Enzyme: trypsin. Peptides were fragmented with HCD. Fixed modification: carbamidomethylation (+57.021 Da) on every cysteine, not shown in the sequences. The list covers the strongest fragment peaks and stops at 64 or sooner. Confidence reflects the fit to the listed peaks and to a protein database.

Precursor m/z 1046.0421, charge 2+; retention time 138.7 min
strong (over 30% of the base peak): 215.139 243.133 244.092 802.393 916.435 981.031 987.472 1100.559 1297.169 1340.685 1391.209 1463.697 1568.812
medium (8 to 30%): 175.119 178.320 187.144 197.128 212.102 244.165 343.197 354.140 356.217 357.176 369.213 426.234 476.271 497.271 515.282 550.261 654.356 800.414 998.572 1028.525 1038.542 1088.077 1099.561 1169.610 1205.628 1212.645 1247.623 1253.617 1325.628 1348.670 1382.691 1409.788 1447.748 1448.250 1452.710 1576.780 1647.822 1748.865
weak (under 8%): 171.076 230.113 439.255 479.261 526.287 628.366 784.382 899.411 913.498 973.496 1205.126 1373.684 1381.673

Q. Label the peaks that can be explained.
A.
y4	476.271
y7	802.393
y8	916.435
y9	987.472
y10	1100.559
y11	1247.623
y12	1348.670
y13	1463.697
y14	1576.780
y15	1647.822
y16	1748.865
b2	215.139
b3	343.197
b5	515.282
b6	628.366
y7-H2O	784.382
y8-NH3	899.411
b2-H2O	197.128
b4-H2O	426.234
b5-H2O	497.271
b9-H2O	973.496
a2	187.144
internal NP	212.102
internal QT	230.113

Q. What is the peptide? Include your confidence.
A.
1) TLQTAIDTFLANPNDDTLK [high]

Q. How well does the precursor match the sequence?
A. The theoretical m/z is 1046.0339, which gives an error of +7.9 ppm.

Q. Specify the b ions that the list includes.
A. b2, b3, b5 and b6.